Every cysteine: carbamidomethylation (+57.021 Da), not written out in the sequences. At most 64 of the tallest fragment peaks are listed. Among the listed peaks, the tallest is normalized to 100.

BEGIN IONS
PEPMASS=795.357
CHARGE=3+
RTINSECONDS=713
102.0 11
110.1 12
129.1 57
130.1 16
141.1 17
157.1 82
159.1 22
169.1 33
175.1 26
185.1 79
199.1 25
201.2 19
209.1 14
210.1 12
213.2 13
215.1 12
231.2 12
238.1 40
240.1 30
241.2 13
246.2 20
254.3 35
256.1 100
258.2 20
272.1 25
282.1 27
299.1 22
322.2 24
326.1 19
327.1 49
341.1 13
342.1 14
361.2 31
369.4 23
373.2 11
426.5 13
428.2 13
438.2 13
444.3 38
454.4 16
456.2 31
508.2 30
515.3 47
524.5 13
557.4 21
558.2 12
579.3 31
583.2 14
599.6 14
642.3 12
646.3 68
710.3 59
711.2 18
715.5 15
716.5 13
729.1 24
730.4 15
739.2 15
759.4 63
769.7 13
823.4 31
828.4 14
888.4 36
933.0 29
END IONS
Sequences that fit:
* SPAAECLSEKETEELMAWM(ox)R | 99%
Backbone bonds with an ion: 11 of 19 | Neutral mass: 2383.049 Da | Order taken from the database: S1-P2, C6-L7, S8-E14
Fragment ions: a2 or y1-H2O at 157.1; imm W at 159.1; y1 at 175.1; b2 at 185.1; b3 at 256.1; a4 at 299.1; y2 at 322.2; b4 at 327.1; a5 at 428.2; b5-H2O at 438.2; b5 at 456.2; y3 at 508.2; y4 at 579.3; y5 at 710.3; y5 13C at 711.2; y6 at 823.4; y13++ at 828.4

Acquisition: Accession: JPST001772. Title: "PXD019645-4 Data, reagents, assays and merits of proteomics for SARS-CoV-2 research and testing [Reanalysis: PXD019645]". For digestion, trypsin was used. Instrument used: Orbitrap Fusion Lumos. Fragment masses are of low resolution, good to about 0.5 m/z.